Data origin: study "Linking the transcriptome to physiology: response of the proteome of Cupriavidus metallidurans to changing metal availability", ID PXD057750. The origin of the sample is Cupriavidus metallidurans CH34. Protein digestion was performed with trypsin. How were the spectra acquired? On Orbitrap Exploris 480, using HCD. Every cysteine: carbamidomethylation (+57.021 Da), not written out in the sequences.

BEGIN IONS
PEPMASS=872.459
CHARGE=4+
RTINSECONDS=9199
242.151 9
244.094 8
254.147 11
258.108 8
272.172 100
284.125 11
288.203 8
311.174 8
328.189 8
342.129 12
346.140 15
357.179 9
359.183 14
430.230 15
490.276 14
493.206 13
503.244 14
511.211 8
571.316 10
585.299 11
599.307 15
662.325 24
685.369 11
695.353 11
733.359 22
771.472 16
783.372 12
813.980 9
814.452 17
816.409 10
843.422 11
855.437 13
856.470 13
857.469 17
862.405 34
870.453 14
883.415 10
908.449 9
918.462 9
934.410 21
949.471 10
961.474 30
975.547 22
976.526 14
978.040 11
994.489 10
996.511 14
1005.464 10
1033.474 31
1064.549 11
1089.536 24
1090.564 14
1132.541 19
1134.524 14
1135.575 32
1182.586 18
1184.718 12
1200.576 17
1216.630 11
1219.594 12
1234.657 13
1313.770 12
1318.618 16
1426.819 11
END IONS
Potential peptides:
1. IGYHDYQGVVLDTAEQASLLEDLGKGEALILR (90%)
Modified residues: none
Share of listed intensity explained: 16%
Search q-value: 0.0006
Protein: Class II aldolase/adducin-like protein (Rmet_4212, Q1LFJ7)
Protein positions: 149-180
Order not shown by the fragments: I1-G8, L11-A14, E15-A17, S18-L19, L20-E21, D22-K25, G26-I30, L31-R32
Fragment assignments: y2 (288.203); y7 (771.472); y15++ (813.980); b8 (934.410); y18++ (978.040); b9 (1033.474); b10 (1132.541); y11 (1184.718); b22-H2O++ (1200.576); y13 (1426.819)